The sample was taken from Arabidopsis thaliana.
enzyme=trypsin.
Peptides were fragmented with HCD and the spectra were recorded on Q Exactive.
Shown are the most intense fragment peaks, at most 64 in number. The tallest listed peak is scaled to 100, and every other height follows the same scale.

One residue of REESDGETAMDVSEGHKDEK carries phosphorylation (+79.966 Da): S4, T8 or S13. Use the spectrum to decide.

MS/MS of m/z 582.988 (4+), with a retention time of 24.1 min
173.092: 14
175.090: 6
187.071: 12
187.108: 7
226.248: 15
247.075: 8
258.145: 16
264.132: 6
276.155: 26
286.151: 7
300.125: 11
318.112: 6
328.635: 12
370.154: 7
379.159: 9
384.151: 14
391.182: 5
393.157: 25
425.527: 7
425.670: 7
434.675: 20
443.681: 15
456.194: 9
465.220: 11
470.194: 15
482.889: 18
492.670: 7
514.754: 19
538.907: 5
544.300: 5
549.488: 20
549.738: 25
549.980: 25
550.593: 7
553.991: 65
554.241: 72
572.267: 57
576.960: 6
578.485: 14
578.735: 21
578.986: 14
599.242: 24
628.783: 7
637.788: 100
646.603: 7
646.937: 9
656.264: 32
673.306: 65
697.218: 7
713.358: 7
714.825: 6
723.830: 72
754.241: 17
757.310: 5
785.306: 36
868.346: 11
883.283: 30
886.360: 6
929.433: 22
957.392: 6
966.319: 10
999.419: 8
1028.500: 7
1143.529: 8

Take y13³⁺ at 482.889, y13²⁺ at 723.830 and b7 at 883.283: this evidence fits S4 and not T8. The site that agrees with y11²⁺ at 637.788, y12²⁺ at 673.306 and y13²⁺ at 723.830 is S4 and not S13. The peptide is REES[Phospho]DGETAMDVSEGHKDEK, with the modification on S4.

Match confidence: high
Identified fragments:
m/z 173.092: int(TA)
m/z 187.071: int(GE)
m/z 187.108: int(VS)
m/z 247.075: int(MD)
m/z 258.145: y2-H2O
m/z 276.155: y2
m/z 286.151: b2
m/z 300.125: b5-H3PO4²⁺
m/z 318.112: int(AMD)
m/z 328.635: b6-H3PO4²⁺
m/z 391.182: y3
m/z 393.157: b7-H3PO4²⁺
m/z 425.527: y11³⁺
m/z 443.681: b8-H3PO4²⁺
m/z 465.220: y8²⁺
m/z 482.889: y13³⁺
m/z 492.670: b8²⁺
m/z 514.754: y9²⁺
m/z 572.267: y10²⁺
m/z 578.485: p-H2O⁴⁺
m/z 578.735: p-NH3⁴⁺
m/z 578.986: p-NH3⁴⁺ 13C
m/z 599.242: b5-H3PO4
m/z 628.783: y11-H2O²⁺
m/z 637.788: y11²⁺
m/z 656.264: b6-H3PO4
m/z 673.306: y12²⁺
m/z 697.218: b5
m/z 713.358: y6
m/z 714.825: y13-H2O²⁺
m/z 723.830: y13²⁺
m/z 754.241: b6
m/z 785.306: b7-H3PO4
m/z 883.283: b7
m/z 886.360: b8-H3PO4
m/z 929.433: y8
m/z 957.392: b9-H3PO4
m/z 966.319: b8-H2O
m/z 1028.500: y9
m/z 1143.529: y10